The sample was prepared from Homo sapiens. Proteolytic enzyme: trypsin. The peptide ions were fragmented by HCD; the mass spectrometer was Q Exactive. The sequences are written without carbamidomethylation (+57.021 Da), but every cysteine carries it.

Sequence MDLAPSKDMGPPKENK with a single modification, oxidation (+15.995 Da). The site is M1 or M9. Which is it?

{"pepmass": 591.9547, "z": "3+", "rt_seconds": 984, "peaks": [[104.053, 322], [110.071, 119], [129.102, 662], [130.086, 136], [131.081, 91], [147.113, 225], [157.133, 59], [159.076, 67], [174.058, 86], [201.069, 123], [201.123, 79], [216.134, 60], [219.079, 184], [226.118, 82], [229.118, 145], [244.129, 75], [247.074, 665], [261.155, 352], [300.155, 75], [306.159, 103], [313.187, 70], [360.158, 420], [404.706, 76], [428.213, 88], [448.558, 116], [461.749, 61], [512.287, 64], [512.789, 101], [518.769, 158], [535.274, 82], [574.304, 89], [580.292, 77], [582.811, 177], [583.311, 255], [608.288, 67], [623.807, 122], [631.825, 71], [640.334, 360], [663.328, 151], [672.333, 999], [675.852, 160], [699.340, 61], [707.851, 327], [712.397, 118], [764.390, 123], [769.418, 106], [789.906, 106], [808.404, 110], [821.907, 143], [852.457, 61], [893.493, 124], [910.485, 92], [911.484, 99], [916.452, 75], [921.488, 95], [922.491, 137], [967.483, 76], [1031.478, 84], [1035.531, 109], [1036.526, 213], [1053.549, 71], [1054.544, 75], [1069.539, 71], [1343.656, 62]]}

The site of modification is M9; the peptide is MDLAPSKDM[Oxidation]GPPKENK. For b(2)+ at 247.074, b(3)+ at 360.158 and y(12)++ at 672.333, M9 gives a match and placement on M1 gives none.

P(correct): 99%
Annotation:
147.113 → y(1)+
261.155 → y(2)+
131.081 → y(2)++
712.397 → y(6)+
769.418 → y(7)+
916.452 → y(8)+
1031.478 → y(9)+
580.292 → y(10)++
623.807 → y(11)++
1343.656 → y(12)+
672.333 → y(12)++
707.851 → y(13)++
764.390 → y(14)++
821.907 → y(15)++
247.074 → b(2)+
360.158 → b(3)+
129.102 → y(1)-H2O+
130.086 → y(1)-NH3+
244.129 → y(2)-NH3+
852.457 → y(8)-CH4SO+
967.483 → y(9)-CH4SO+
640.334 → y(12)-CH4SO++
663.328 → y(12)-H2O++
675.852 → y(13)-CH4SO++
699.340 → y(13)-NH3++
789.906 → y(15)-CH4SO++
219.079 → a(2)+
201.123 → int(DL-CO)
216.134 → int(SK)
229.118 → int(DL)
300.155 → int(DLA)
313.187 → int(PSK)
428.213 → int(PSKD)
104.053 → imm M